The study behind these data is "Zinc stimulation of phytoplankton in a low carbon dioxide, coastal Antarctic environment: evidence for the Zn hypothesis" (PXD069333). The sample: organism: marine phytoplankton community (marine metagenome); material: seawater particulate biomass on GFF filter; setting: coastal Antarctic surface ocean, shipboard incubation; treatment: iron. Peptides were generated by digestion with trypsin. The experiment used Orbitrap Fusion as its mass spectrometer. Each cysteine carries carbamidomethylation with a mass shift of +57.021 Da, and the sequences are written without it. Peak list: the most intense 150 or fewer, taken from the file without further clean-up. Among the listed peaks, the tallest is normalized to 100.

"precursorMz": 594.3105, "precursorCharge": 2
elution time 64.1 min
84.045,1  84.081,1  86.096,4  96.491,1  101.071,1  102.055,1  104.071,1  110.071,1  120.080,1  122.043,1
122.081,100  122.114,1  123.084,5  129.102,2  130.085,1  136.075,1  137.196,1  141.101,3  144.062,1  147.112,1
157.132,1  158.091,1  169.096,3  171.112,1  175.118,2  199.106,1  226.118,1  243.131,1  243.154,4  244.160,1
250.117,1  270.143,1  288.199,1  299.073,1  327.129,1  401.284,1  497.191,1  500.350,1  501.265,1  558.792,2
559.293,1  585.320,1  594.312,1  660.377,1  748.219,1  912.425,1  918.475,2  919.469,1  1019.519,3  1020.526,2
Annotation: 86.096: imm. L/I | 141.101: a2 | 158.091: y1-NH3 | 169.096: b2 | 175.118: y1 | 270.143: b3 | 288.199: y2 | 401.284: y3 | 500.350: y4 | 501.265: y9-H2O 2+ | 558.792: y10 2+ | 559.293: y10 2+ isotope | 594.312: parent 2+ | 660.377: y5 | 918.475: y8 | 1019.519: y9 | 1020.526: y9 isotope
Sequence: APTGSNCVLLR (fairly confident, 90%)
Molecular formula: C49H86N16O16S
Precursor mass error: -5.4 ppm
Matched intensity: 16%
Observed mass: 1186.606 Da